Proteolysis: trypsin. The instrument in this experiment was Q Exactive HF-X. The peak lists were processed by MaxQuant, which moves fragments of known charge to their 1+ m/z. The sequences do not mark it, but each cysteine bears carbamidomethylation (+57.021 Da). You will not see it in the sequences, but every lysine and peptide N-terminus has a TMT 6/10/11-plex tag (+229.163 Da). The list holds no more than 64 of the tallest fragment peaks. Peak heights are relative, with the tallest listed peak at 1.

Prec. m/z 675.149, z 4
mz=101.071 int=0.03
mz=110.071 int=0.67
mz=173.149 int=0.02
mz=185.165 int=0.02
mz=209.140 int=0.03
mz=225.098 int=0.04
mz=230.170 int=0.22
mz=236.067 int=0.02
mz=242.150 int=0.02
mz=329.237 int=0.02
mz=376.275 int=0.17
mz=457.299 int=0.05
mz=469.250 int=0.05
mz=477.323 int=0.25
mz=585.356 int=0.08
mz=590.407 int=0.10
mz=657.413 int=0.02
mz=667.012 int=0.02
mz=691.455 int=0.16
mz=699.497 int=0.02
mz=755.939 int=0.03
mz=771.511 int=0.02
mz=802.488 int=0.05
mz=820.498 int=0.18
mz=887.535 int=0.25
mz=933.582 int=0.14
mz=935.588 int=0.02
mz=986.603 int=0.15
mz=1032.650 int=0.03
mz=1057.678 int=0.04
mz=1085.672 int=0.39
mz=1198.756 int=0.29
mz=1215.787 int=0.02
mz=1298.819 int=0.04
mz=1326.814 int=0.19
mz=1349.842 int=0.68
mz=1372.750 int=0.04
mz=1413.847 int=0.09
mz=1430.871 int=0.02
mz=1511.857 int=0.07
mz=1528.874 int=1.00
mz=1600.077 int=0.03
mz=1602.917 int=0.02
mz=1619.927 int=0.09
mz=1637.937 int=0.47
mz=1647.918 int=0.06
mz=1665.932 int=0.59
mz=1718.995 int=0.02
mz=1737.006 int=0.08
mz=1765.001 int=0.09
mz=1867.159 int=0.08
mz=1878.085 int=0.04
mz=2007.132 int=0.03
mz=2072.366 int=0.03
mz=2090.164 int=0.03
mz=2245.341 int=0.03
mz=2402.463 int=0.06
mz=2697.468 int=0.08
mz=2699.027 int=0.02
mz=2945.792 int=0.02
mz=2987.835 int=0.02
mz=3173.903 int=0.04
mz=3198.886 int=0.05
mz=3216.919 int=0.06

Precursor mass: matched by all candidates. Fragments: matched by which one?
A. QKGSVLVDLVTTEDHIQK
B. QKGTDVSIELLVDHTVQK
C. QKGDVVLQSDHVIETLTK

QKGDVVLQSDHVIETLTK, option C. The counts of b and y ions that match are 1 for A, 1 for B and 19 for C.

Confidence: 99%
Matched peaks:
b10	1528.874
Imm-H	110.071
b11	1665.932
a11	1637.937
b6	1085.672
b7	1198.756
y2	477.323
b4	887.535
whole tag	230.170
b8	1326.814
y5	820.498
y1	376.275
y4	691.455
b5	986.603
y6	933.582
y3	590.407
b9	1413.847
b12	1765.001
y8^2+	585.356
a12	1737.006
b10-17	1511.857
b11-18	1647.918
y5-18	802.488
b13	1878.085
a8	1298.819
a6	1057.678
Imm-Q	101.071
b10-18^2+	755.939
y7	1032.650
b15-18	2090.164
b14	2007.132
internal LQ	242.150